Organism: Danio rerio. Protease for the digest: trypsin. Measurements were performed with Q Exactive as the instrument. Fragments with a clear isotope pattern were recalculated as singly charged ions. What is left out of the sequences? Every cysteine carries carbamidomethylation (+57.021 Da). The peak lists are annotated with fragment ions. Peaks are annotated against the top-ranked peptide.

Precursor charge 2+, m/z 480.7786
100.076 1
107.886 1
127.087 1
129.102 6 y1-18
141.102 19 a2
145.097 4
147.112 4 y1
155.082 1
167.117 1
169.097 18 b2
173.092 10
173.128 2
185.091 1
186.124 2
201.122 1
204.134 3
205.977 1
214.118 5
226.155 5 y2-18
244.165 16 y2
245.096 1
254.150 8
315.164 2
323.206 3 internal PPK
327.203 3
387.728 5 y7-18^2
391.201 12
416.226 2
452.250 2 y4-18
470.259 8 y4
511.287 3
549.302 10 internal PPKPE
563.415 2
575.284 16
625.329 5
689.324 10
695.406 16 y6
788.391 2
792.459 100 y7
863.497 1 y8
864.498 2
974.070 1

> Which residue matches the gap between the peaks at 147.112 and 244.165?
The match is proline (P): gap 97.053, residue mass 97.053.

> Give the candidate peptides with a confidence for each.
PAPPKPEPK 99%

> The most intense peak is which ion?
Ion y7 is the peak at m/z 792.459: the last 7 residues (PPKPEPK), charge 1+.

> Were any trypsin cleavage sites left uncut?
No, none.

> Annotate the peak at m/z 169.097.
m/z 169.097 is assigned as b2, that is, the first 2 residues (PA), charge 1+.

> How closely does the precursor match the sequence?
Calculated m/z 480.7793 implies an error of -1.4 ppm.